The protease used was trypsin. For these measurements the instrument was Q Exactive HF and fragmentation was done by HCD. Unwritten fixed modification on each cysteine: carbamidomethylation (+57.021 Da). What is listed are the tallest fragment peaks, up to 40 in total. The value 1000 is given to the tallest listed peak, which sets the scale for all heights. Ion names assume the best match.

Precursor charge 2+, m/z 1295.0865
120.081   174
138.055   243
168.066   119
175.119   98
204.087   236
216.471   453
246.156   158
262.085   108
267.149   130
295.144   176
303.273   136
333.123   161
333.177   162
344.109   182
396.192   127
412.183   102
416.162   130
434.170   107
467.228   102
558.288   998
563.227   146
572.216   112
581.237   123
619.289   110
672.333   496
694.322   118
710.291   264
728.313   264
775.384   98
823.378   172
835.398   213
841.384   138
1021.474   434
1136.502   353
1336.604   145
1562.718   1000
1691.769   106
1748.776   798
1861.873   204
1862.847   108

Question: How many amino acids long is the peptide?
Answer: 22 amino acid residues.

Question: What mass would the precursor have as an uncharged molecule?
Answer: 2588.158 Da, the result of (m/z minus 1.00728) times 2.

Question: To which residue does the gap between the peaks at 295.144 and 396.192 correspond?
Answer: Delta = 101.048; match: threonine (T) (residue mass 101.048).

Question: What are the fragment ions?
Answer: 333.177 (y(3)), 558.288 (y(5)), 672.333 (y(6)), 835.398 (y(7)), 1021.474 (y(8)), 1136.502 (y(9)), 1336.604 (y(11)), 1562.718 (y(13)), 1691.769 (y(14)), 1748.776 (y(15)), 1861.873 (y(16)), 295.144 (b(2)), 396.192 (b(3)), 728.313 (b(6)), 841.384 (b(7)), 710.291 (b(6)-18), 823.378 (b(7)-18), 267.149 (a(2)), 262.085 (TC internal), 333.123 (CTA internal), 412.183 (PQGE internal), 434.170 (TCTA internal), 120.081 (Imm-F)

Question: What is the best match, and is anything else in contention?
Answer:
1) FFTCTAIGEPESIDWYNPQGEK | high, 99%